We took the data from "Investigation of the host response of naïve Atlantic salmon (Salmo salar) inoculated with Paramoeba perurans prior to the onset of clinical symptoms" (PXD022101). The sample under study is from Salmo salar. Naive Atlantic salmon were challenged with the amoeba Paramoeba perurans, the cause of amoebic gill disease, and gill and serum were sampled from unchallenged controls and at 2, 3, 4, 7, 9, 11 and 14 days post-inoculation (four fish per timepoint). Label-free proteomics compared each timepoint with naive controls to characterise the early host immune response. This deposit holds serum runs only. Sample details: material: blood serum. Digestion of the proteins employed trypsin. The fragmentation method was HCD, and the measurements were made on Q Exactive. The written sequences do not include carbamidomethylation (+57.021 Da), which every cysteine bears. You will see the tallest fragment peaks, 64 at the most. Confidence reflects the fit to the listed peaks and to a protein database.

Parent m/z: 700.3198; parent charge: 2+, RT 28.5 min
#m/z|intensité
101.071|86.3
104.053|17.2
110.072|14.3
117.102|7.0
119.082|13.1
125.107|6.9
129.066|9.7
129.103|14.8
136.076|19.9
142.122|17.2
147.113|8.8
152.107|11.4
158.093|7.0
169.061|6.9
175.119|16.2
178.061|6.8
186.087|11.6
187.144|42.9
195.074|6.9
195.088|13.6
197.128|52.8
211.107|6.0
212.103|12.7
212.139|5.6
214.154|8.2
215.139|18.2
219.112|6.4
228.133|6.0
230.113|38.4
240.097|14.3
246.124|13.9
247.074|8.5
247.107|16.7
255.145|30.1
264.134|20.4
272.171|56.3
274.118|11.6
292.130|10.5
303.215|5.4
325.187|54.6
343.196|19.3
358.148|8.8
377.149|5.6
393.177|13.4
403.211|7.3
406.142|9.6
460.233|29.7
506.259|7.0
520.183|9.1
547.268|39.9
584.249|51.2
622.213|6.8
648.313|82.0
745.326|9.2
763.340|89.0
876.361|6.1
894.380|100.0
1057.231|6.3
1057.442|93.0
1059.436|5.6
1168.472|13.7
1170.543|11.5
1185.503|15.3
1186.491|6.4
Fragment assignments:
175.119  y1 +R
272.171  y2 +P
403.211  y3 +M
460.233  y4 +G
547.268  y5 +S
648.313  y6 +T
763.340  y7 +D
894.380  y8 +M
1057.442  y9 +Y
1185.503  y10 +Q
215.139  b2 +LT
343.196  b3 +Q
506.259  b4 +Y
158.093  y1-NH3
255.145  y2-NH3
745.326  y7-H2O
876.361  y8-H2O
1168.472  y10-NH3
584.249  y10-H2O 2+
197.128  b2-H2O
325.187  b3-H2O
187.144  a2
212.103  TQ-H2O internal
230.113  TQ internal
247.074  MD internal
264.134  QY-CO internal
292.130  QY internal
377.149  TSGM internal
393.177  TQY internal
101.071  Q immonium
104.053  M immonium
136.076  Y immonium
Leading candidate: LTQYMDTSGMPR
Chance of being right: 0.99
Modifications: none
Elemental formula: C58H94N16O20S2
Mass error: -1.5 ppm
Share of listed intensity explained: 78%
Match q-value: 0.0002
Neutral mass: 1398.625 Da